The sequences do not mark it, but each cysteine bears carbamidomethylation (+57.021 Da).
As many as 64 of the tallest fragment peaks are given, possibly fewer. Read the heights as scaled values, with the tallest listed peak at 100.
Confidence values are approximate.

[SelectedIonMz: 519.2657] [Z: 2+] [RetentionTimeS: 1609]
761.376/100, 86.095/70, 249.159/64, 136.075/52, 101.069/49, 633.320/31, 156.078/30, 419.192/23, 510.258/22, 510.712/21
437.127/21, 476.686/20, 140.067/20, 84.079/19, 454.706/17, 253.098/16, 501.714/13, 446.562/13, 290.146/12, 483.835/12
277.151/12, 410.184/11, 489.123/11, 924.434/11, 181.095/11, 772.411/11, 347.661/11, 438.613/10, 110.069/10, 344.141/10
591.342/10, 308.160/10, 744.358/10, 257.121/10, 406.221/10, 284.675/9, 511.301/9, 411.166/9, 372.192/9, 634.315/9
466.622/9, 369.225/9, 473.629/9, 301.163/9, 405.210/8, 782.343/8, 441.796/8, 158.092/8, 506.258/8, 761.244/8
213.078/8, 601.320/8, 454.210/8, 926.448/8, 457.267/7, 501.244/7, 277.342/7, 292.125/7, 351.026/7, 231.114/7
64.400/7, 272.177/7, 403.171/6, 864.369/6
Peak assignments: y6 = 761.376; imm. L/I = 86.095; a2 = 249.159; imm. Y = 136.075; imm. Q = 101.069; y5 = 633.320; y3 = 419.192; prec-H2O^2+ = 510.258; y2 = 290.146; b2 = 277.151; y7 = 924.434; y5-H2O^2+ = 308.160; y6-NH3 = 744.358; y6-H2O^2+ = 372.192; b3 = 405.210; y1-NH3 = 158.092; b4 = 506.258; y7-NH3^2+ = 454.210
Sequence: IYQTIEDR (confidence 0.99)
Mods: none | Calculated mass: 1036.5189 Da | Matched intensity: 50% | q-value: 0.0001 | Protein: DNA-directed RNA polymerase subunit Rpo1C (rpoA'', I3R1G3) | Residues: 34-41 | Precursor neutral mass: 1036.517 Da

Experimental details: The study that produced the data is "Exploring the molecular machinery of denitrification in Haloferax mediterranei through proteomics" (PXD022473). The sample was prepared from Haloferax mediterranei ATCC 33500. Sample details: strain: R-4 (ATCC 33500); material: membrane fraction (detergent micelles); genotype: wild type; treatment: anaerobic with 50 mM nitrate (denitrifying); time: 6 days anaerobic incubation; medium: 20% salt water with 0.5% yeast extract; extract: Triton X-100 solubilised membrane proteins; method: reversed-phase peptide LC, positive ESI QTOF, Auto MS/MS. enzyme=trypsin. Method used for fragmentation: CID.